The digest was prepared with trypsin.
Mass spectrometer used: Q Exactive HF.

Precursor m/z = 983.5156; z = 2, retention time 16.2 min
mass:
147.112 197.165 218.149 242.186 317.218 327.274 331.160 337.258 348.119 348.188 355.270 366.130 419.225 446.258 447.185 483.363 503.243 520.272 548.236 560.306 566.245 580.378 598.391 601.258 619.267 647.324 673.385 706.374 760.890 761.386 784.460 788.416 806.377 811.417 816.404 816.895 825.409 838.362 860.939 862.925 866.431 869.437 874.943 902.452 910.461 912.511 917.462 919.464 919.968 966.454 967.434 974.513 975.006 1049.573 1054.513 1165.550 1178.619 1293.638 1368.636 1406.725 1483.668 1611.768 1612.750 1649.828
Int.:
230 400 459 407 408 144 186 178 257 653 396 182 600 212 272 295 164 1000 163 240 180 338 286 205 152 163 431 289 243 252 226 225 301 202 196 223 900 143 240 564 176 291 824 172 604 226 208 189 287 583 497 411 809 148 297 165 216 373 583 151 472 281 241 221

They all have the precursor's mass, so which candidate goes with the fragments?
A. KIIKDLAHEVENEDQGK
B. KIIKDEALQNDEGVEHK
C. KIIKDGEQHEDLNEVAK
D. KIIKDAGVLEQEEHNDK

C.

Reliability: secure
Explained peaks: 825.409 b14++; 874.943 b15++; 975.006 prec-NH3++; 910.461 b16++; 1368.636 y12; 862.925 y15++; 1483.668 y13; 218.149 y2; 673.385 y6; 974.513 prec-H2O++; 317.218 y3; 242.186 b2; 355.270 b3; 1293.638 b11; 580.378 b5-H2O; 806.377 y14++; 1054.513 y9; 483.363 b4; 919.968 y16++ isotope; 598.391 b5; 1611.768 y14; 761.386 b13++ isotope; 760.890 b13++; 560.306 y5; 147.112 y1; 784.460 b7; 912.511 b8; 788.416 y7; 816.895 b14-NH3++; 1649.828 b14; 1178.619 b10; 446.258 y4; 917.462 y8; 816.404 b14-H2O++; 919.464 y16++; 337.258 b3-H2O; 866.431 b15-NH3++; 1165.550 y10-NH3; 647.324 b11++; 1406.725 b12; 1049.573 b9; 327.274 a3